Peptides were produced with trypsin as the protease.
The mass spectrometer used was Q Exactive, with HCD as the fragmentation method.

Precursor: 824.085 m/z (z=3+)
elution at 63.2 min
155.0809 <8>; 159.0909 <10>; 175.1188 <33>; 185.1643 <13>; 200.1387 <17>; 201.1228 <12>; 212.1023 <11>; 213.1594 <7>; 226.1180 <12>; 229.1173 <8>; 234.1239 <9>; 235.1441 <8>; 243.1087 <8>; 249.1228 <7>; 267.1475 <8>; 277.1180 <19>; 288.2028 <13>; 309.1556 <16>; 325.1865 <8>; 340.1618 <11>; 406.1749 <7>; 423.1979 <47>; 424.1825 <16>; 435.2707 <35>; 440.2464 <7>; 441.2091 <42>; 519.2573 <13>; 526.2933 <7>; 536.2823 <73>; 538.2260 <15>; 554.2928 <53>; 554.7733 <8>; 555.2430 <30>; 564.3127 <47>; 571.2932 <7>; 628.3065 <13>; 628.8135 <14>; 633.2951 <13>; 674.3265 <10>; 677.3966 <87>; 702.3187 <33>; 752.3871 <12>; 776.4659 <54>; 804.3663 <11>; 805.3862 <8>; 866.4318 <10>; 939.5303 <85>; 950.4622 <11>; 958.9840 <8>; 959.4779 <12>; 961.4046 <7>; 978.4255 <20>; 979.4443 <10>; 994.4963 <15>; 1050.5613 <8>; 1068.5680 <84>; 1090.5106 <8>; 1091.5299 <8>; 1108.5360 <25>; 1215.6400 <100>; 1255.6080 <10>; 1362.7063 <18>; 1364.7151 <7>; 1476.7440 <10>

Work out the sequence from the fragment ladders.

With m/z 824.085 and charge 3+, the precursor has a neutral mass of 2469.233 Da.

The y ions, taken from the C-terminus, build up from water plus a proton (19.018):
y1 175.1188: +156.1010 = R
y2 288.2028: +113.0840 = L/I
y3 435.2707: +147.0679 = F
y4 564.3127: +129.0420 = E
y5 677.3966: +113.0839 = L/I
y6 776.4659: +99.0693 = V
y7 939.5303: +163.0644 = Y
y8 1068.5680: +129.0377 = E
y9 1215.6400: +147.0720 = F
y10 1362.7063: +147.0663 = F
y11 1476.7440: +114.0377 = N
From the end of the y ladder to the whole peptide (MH+): 993.50 = a stretch that the mass alone does not identify

The b series goes from the N-terminus, and its starting value is a proton (1.007):
b2 212.1023: +211.0950 = a gap consistent with N + P
b3 340.1618: +128.0595 = Q
b4 441.2091: +101.0473 = T
b5 554.2928: +113.0837 = L/I
b7 752.3871: +198.0943 = a gap consistent with P + T
b 866.4318: +114.0447 = a mass that would fit N, or G + G
b 994.4963: +128.0645 = Q
b 1108.5360: +114.0397 = N
b 1255.6080: +147.0720 = F

Sequence with mass gaps: [211.0950 Da]QTL[198.0943 Da][114.0447 Da]QNFFEYVLEFLR. L = Leu or Ile.

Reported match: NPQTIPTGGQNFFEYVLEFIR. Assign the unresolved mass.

NP weighs 211.096, for the gap of 211.0950.
PT weighs 198.100, for the gap of 198.0943.
GG weighs 114.043, for the gap of 114.0447.
Calculated mass 2469.233 Da; observed 2469.233 Da.

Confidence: 99%
Matched peaks:
mz,ion
1215.6400,y9
677.3966,y5
939.5303,y7
1068.5680,y8
536.2823,b5-H2O
776.4659,y6
554.2928,b5
564.3127,y4
423.1979,b4-H2O
441.2091,b4
435.2707,y3
175.1188,y1
1108.5360,b11
277.1180,internal-FE
1362.7063,y10
424.1825,b4-NH3
538.2260,internal-NFFE
994.4963,b10
288.2028,y2
185.1643,internal-VL-CO
752.3871,b7
226.1180,internal-PQ
959.4779,y16 2+ isotope
950.4622,y16-NH3 2+
340.1618,b3
212.1023,b2
1255.6080,b12
1476.7440,y11
866.4318,b9
243.1087,internal-QN
958.9840,y16 2+
1050.5613,y8-H2O
213.1594,internal-VL
249.1228,internal-FE-CO
440.2464,internal-PQTI